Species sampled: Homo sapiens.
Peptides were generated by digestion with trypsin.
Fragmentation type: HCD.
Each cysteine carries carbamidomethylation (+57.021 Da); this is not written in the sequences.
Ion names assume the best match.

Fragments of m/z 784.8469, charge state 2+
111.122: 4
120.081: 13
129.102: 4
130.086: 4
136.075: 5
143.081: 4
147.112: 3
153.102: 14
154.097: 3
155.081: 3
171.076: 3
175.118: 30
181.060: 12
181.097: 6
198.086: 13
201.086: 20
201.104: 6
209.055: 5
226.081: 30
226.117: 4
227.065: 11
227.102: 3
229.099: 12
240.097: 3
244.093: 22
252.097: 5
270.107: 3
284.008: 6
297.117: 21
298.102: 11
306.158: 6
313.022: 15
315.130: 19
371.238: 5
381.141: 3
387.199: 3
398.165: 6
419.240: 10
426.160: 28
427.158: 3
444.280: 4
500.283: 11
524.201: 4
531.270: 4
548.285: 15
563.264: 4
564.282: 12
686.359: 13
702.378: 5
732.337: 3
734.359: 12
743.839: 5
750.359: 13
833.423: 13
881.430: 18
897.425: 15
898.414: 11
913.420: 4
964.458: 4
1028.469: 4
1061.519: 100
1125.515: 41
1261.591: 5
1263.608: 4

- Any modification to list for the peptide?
  Yes, the peptide bears oxidation on M6.

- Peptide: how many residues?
  Peptide length = 12 residues.

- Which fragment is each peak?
  175.118 y1
306.158 y2
419.240 y3
548.285 y4
734.359 y5
881.430 y6
1028.469 y7
1125.515 y8
563.264 y8^2
244.093 b2
315.130 b3
1061.519 y8-CH4SO
1261.591 y10-CH4SO
226.081 b2-H2O
227.065 b2-NH3
297.117 b3-H2O
298.102 b3-NH3
426.160 b4-H2O
524.201 b5-NH3
201.086 AE internal
227.102 EP internal
120.081 imm(F)

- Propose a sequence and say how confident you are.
  1. QDAEPM[Oxidation]FWEIMR (secure)

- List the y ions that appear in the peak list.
  y1, y2, y3, y4, y5, y6, y7 and y8.